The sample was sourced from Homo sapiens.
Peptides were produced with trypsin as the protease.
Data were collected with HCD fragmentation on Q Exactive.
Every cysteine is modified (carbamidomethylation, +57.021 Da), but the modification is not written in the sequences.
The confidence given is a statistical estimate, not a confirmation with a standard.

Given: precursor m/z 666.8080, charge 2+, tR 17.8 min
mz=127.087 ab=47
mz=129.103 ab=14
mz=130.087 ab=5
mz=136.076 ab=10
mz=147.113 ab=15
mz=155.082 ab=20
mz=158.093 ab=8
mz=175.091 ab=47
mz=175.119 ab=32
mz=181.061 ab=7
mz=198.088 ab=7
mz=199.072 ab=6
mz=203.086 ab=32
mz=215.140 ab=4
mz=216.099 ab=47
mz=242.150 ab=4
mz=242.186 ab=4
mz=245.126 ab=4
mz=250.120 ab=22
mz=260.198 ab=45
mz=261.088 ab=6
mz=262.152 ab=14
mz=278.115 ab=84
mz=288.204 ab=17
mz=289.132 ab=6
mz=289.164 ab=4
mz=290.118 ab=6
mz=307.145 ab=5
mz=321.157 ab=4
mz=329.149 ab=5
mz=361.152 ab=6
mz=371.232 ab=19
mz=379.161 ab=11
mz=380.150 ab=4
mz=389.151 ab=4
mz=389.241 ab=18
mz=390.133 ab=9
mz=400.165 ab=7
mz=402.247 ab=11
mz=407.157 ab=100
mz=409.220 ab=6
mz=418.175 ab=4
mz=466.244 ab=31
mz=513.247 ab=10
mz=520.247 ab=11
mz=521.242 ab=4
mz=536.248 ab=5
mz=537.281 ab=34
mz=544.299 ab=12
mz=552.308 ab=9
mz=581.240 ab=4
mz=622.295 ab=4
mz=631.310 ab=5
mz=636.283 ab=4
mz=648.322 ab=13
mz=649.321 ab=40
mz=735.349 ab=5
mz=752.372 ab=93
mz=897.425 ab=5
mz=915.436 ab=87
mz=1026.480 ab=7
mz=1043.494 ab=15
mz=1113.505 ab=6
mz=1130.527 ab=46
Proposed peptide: AMSQYSQAGFSR (high, 99%)
Modifications: none
Calculated monoisotopic mass: 1331.5928 Da
Precursor error: +6.5 ppm
Protein's organism: Homo sapiens
Precursor neutral mass: 1331.601 Da
Residues whose order the peaks leave open: A1-M2, S6-Q7
Identified fragments:
mz=127.087 ab=47 annotation=none
mz=129.103 ab=14 annotation=none
mz=130.087 ab=5 annotation=none
mz=136.076 ab=10 annotation=imm. Y
mz=147.113 ab=15 annotation=none
mz=155.082 ab=20 annotation=none
mz=158.093 ab=8 annotation=y1-17
mz=175.091 ab=47 annotation=a2
mz=175.119 ab=32 annotation=y1
mz=181.061 ab=7 annotation=none
mz=198.088 ab=7 annotation=SQ-18 internal
mz=199.072 ab=6 annotation=none
mz=203.086 ab=32 annotation=b2
mz=215.140 ab=4 annotation=none
mz=216.099 ab=47 annotation=SQ internal
mz=242.150 ab=4 annotation=none
mz=242.186 ab=4 annotation=none
mz=245.126 ab=4 annotation=y2-17
mz=250.120 ab=22 annotation=none
mz=260.198 ab=45 annotation=none
mz=261.088 ab=6 annotation=none
mz=262.152 ab=14 annotation=y2
mz=278.115 ab=84 annotation=none
mz=288.204 ab=17 annotation=none
mz=289.132 ab=6 annotation=none
mz=289.164 ab=4 annotation=none
mz=290.118 ab=6 annotation=b3
mz=307.145 ab=5 annotation=none
mz=321.157 ab=4 annotation=none
mz=329.149 ab=5 annotation=none
mz=361.152 ab=6 annotation=SQY-18 internal
mz=371.232 ab=19 annotation=none
mz=379.161 ab=11 annotation=SQY internal
mz=380.150 ab=4 annotation=none
mz=389.151 ab=4 annotation=none
mz=389.241 ab=18 annotation=none
mz=390.133 ab=9 annotation=none
mz=400.165 ab=7 annotation=b4-18
mz=402.247 ab=11 annotation=none
mz=407.157 ab=100 annotation=none
mz=409.220 ab=6 annotation=y3
mz=418.175 ab=4 annotation=b4
mz=466.244 ab=31 annotation=y4
mz=513.247 ab=10 annotation=y9-18^2
mz=520.247 ab=11 annotation=none
mz=521.242 ab=4 annotation=none
mz=536.248 ab=5 annotation=none
mz=537.281 ab=34 annotation=y5
mz=544.299 ab=12 annotation=none
mz=552.308 ab=9 annotation=none
mz=581.240 ab=4 annotation=b5
mz=622.295 ab=4 annotation=none
mz=631.310 ab=5 annotation=none
mz=636.283 ab=4 annotation=none
mz=648.322 ab=13 annotation=none
mz=649.321 ab=40 annotation=none
mz=735.349 ab=5 annotation=y7-17
mz=752.372 ab=93 annotation=y7
mz=897.425 ab=5 annotation=y8-18
mz=915.436 ab=87 annotation=y8
mz=1026.480 ab=7 annotation=none
mz=1043.494 ab=15 annotation=y9
mz=1113.505 ab=6 annotation=y10-17
mz=1130.527 ab=46 annotation=y10